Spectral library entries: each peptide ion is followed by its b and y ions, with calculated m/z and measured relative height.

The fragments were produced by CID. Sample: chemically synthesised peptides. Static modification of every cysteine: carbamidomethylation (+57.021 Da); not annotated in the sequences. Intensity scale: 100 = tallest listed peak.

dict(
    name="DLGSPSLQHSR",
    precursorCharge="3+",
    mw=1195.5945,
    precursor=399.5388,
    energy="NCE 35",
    peak_mz=[175.119, 200.109, 229.118, 262.151, 264.138, 286.140, 320.680, 364.196, 373.172, 399.210, 412.722, 456.238, 468.233, 470.225, 484.749, 527.268, 541.291, 557.257, 640.353, 670.341, 727.385, 798.399, 824.437],
    height=[1, 1, 12, 1, 1, 1, 1, 2, 3, 1, 12, 5, 1, 1, 100, 1, 1, 1, 1, 1, 1, 1, 1],
    label=["y1", "y3(2+)", "b2", "y2", "y4(2+)", "b3", "y5(2+)", "y6(2+)", "b4", "y3", "y7(2+)", "y8(2+)", "b9(2+)", "b5", "y9(2+)", "y4", "y10(2+)", "b6", "y5", "b7", "y6", "b8", "y7"]
)

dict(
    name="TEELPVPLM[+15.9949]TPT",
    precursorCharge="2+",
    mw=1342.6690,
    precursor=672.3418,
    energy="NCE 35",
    peak_mz=[217.118, 231.098, 318.166, 360.140, 465.201, 473.224, 570.277, 578.285, 669.345, 675.338, 766.398, 774.407, 871.459, 879.482, 984.543, 1026.518, 1113.586, 1127.565],
    height=[11, 12, 9, 16, 10, 100, 11, 7, 1, 1, 4, 5, 94, 13, 6, 12, 1, 10],
    label=["y2", "b2", "y3", "b3", "y4", "b4", "b5", "y5", "b6", "y6", "b7", "y7", "y8", "b8", "y9", "b9", "y10", "b10"]
)

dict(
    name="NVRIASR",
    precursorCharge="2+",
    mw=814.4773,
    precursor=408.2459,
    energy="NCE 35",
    peak_mz=[175.119, 214.119, 242.156, 262.151, 301.690, 321.190, 333.188, 351.224, 370.220, 446.272, 483.304, 554.341, 602.373, 641.373, 701.442],
    height=[48, 19, 4, 21, 25, 4, 46, 27, 45, 100, 9, 43, 5, 66, 2],
    label=["y1", "b2", "b4(2+)", "y2", "y5(2+)", "b6(2+)", "y3", "y6(2+)", "b3", "y4", "b4", "b5", "y5", "b6", "y6"]
)

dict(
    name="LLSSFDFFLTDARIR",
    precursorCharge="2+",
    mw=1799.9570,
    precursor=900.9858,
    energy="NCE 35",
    peak_mz=[288.203, 314.207, 401.239, 422.754, 444.304, 496.288, 515.341, 548.308, 569.822, 627.336, 630.368, 663.335, 700.870, 731.416, 744.386, 757.388, 787.902, 810.403, 844.444, 844.500, 957.472, 991.568, 1070.556, 1138.637, 1171.603, 1253.664, 1286.630, 1357.667, 1400.732, 1487.764, 1513.769, 1574.796, 1626.853],
    height=[3, 1, 1, 2, 1, 3, 61, 3, 100, 6, 5, 5, 2, 6, 6, 1, 11, 4, 12, 12, 5, 5, 3, 19, 2, 3, 10, 1, 1, 1, 3, 1, 7],
    label=["y2", "b3", "b4", "y7(2+)", "y3", "y8(2+)", "y4", "b5", "y9(2+)", "y10(2+)", "y5", "b6", "y11(2+)", "y6", "y12(2+)", "b13(2+)", "y13(2+)", "b7", "y14(2+)", "y7", "b8", "y8", "b9", "y9", "b10", "y10", "b11", "b12", "y11", "y12", "b13", "y13", "b14"]
)

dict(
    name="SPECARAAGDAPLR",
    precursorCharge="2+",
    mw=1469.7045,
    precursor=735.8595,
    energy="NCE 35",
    peak_mz=[288.203, 314.135, 350.193, 385.256, 422.193, 450.703, 456.293, 474.165, 499.281, 508.217, 543.735, 545.202, 571.320, 579.296, 592.262, 628.341, 643.817, 692.344, 699.378, 701.304, 770.416, 772.341, 843.378, 900.399, 926.517, 997.554, 1015.426, 1086.463, 1157.584, 1183.516, 1296.600],
    height=[1, 1, 1, 3, 1, 1, 92, 1, 1, 1, 2, 1, 3, 9, 1, 4, 6, 4, 5, 3, 4, 1, 2, 1, 1, 3, 100, 7, 1, 1, 4],
    label=["y2", "b3", "y7(2+)", "y3", "b8(2+)", "b9(2+)", "y4", "b4", "y10(2+)", "b10(2+)", "b11(2+)", "b5", "y5", "y11(2+)", "b12(2+)", "y6", "y12(2+)", "y13(2+)", "y7", "b6", "y8", "b7", "b8", "b9", "y9", "y10", "b10", "b11", "y11", "b12", "b13"]
)

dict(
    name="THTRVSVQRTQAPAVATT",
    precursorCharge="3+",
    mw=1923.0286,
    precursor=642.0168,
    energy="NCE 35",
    peak_mz=[221.113, 239.114, 292.150, 298.169, 340.162, 391.219, 391.219, 455.249, 462.256, 496.263, 508.280, 533.299, 559.309, 572.309, 583.823, 595.331, 630.346, 665.360, 682.363, 683.371, 714.894, 731.897, 758.404, 767.416, 781.432, 792.944, 816.950, 843.468, 852.469, 859.452, 902.992, 911.998, 1015.553, 1065.591, 1143.612, 1294.698],
    height=[3, 1, 2, 1, 1, 1, 1, 1, 1, 1, 1, 7, 4, 3, 3, 2, 100, 1, 1, 11, 1, 1, 1, 17, 1, 1, 57, 3, 71, 5, 33, 2, 1, 5, 1, 1],
    label=["y2", "b2", "y3", "b5(2+)", "b3", "y4", "b7(2+)", "b8(2+)", "y5", "b4", "y10(2+)", "b9(2+)", "y6", "y11(2+)", "b10(2+)", "b5", "y7", "y13(2+)", "b6", "b12(2+)", "y14(2+)", "b13(2+)", "y8", "b14(2+)", "b7", "y15(2+)", "b15(2+)", "y16(2+)", "b16(2+)", "y9", "b17(2+)", "y17(2+)", "y10", "b9", "y11", "b11"]
)

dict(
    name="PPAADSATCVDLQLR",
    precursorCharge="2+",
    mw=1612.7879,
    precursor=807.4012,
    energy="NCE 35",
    peak_mz=[266.150, 288.203, 337.187, 416.262, 452.214, 452.239, 529.346, 538.282, 539.246, 610.283, 639.311, 644.373, 674.830, 710.348, 711.331, 743.441, 758.875, 871.361, 903.472, 970.430, 1004.519, 1075.556, 1085.457, 1162.589, 1198.541, 1277.615, 1326.599, 1348.653, 1419.690, 1439.683, 1516.742],
    height=[5, 3, 8, 8, 39, 39, 100, 1, 4, 6, 1, 22, 1, 1, 7, 15, 65, 3, 30, 9, 54, 27, 85, 82, 4, 25, 5, 20, 16, 4, 9],
    label=["b3", "y2", "b4", "y3", "b5", "y7(2+)", "y4", "y9(2+)", "b6", "b7", "y11(2+)", "y5", "y12(2+)", "y13(2+)", "b8", "y6", "y14(2+)", "b9", "y7", "b10", "y8", "y9", "b11", "y10", "b12", "y11", "b13", "y12", "y13", "b14", "y14"]
)

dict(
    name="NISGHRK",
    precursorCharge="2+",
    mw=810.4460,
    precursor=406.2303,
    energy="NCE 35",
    peak_mz=[147.113, 228.134, 249.151, 292.667, 303.214, 315.166, 333.178, 349.209, 372.188, 440.273, 497.294, 509.247, 584.326, 665.348, 697.410],
    height=[13, 20, 3, 20, 3, 4, 1, 15, 1, 4, 16, 1, 100, 13, 1],
    label=["y1", "b2", "y4(2+)", "y5(2+)", "y2", "b3", "b6(2+)", "y6(2+)", "b4", "y3", "y4", "b5", "y5", "b6", "y6"]
)